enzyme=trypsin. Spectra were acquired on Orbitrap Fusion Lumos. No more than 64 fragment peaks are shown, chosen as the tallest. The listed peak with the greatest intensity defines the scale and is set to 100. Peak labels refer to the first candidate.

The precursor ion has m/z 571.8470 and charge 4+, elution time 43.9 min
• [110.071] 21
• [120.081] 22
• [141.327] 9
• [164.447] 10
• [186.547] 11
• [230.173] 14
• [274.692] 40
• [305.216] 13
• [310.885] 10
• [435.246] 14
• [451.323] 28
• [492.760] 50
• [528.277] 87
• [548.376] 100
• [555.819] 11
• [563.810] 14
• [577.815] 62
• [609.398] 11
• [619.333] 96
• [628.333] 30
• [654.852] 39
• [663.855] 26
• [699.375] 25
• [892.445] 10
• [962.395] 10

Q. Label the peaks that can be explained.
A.
* 451.323 = y(1)
* 548.376 = y(2)
* 274.692 = y(2)++
* 435.246 = b(5)++
* 492.760 = b(6)++
* 528.277 = b(7)++
* 577.815 = b(8)++
* 628.333 = b(9)++
* 663.855 = b(10)++
* 699.375 = b(11)++
* 619.333 = b(9)-H2O++
* 654.852 = b(10)-H2O++
* 110.071 = imm(H)
* 305.216 = tag ion

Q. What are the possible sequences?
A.
* (tmtpro)-IEGHQDAVTAALLIPK(tmtpro) - 99%

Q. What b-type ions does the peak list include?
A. b5, b6, b7, b8, b9, b10 and b11.

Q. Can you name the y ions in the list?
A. y1 and y2.

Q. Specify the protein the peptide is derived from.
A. WD repeat and FYVE domain-containing protein 1 (Wdfy1, E9Q4P1), residues 20 to 35.

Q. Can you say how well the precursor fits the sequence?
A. Using the theoretical m/z of 571.8435, one obtains an error of +6.2 ppm.